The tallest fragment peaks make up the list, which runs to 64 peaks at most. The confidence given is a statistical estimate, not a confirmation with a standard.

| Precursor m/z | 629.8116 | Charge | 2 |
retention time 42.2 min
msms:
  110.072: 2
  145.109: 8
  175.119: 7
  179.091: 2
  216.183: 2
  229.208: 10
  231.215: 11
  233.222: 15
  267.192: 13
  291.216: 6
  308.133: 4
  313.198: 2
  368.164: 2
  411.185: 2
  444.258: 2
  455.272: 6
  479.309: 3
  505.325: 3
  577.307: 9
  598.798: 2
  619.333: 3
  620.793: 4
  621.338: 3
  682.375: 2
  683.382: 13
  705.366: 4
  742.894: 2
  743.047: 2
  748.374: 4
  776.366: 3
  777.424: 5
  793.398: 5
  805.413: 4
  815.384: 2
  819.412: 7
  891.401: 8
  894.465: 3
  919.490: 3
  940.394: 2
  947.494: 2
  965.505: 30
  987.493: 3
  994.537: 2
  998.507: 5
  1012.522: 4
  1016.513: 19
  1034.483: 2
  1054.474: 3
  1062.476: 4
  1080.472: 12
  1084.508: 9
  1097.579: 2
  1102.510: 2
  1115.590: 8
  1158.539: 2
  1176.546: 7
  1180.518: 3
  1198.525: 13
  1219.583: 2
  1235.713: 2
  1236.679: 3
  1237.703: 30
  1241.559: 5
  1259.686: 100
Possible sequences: no reliable match
Observed mass: 1257.609 Da

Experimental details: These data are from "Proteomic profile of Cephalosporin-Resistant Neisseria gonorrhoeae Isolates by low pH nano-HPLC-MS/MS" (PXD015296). Source species: Neisseria gonorrhoeae. Sample details: material: cells; medium: GC agar; time: 20 h growth; extract: whole-cell lysate, tryptic peptides; itraq channels: reference strain ATCC 49226 (114) and three cephalosporin-resistant clinical isolates (115, 116, 117). Proteolytic enzyme: trypsin. The experiment used Q Exactive as its mass spectrometer.